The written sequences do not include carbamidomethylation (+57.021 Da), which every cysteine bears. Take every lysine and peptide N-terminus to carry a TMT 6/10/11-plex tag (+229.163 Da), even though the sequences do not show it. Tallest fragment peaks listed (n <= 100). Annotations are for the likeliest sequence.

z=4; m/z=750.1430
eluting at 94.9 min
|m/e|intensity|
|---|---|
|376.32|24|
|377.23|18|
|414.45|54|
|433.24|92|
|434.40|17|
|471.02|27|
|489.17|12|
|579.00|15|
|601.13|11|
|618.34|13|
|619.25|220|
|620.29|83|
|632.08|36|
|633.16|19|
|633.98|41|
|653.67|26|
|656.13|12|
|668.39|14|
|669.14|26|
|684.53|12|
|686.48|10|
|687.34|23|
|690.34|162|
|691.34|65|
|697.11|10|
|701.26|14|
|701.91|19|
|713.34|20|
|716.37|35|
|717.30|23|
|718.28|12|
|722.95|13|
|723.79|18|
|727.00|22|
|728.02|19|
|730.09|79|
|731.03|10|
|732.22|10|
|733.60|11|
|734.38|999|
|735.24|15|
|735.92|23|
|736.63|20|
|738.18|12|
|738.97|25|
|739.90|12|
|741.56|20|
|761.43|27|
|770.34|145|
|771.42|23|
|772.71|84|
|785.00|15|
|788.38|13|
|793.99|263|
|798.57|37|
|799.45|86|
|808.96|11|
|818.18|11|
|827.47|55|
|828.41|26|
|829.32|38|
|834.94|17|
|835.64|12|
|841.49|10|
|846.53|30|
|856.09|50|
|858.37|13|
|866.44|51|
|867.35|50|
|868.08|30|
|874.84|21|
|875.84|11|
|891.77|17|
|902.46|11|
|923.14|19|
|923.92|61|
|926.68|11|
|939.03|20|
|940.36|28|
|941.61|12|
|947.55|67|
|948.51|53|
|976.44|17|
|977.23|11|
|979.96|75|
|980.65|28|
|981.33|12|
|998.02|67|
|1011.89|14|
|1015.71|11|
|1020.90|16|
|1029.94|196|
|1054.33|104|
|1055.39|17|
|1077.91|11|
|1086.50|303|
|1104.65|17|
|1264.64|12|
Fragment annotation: y1 (376.32) | y2 (433.24) | y3 (619.25) | y4 (690.34) | y5 (827.47) | y6 (940.36) | y9++ (633.98) | y11++ (727.00) | y15++ (947.55) | b4 (716.37) | b5 (829.32) | b13++ (866.44) | b15++ (979.96) | b16++ (1029.94) | b19+++ (793.99) | y12++ or b18+++ (770.34) | b17++ or b7-H2O (1086.50) | y2 iso1 (434.40) | y3 iso1 (620.29) | y5 iso1 (828.41)
Peptide candidates:
- M[Oxidation]LPELFQCHGSADNLVLHAWGK (99%)
Modified residues: oxidation on M1 | Chemical formula: C129[13C]8H211N33[15N]2O36S2 | Calculated monoisotopic mass: 2996.5406 Da | Precursor error: +0.7 ppm | Bonds covered: 12 of 21 | Species: Mus musculus | Precursor neutral mass: 2996.543 Da | Order taken from the database: M1-E4, F6-Q7, C8-S11, A12-D13, N14-L15

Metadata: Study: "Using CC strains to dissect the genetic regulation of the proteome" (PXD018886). The analysed material came from Mus musculus. Conditions of this sample: material: liver; strain: Collaborative Cross inbred strains (mixed); mixed: 10 Collaborative Cross mice of both sexes plus pooled reference channel. Proteolytic enzyme: trypsin. The instrument in this experiment was Orbitrap Fusion Lumos; ions were fragmented by CID. Fragment m/z values are accurate only to about 0.5.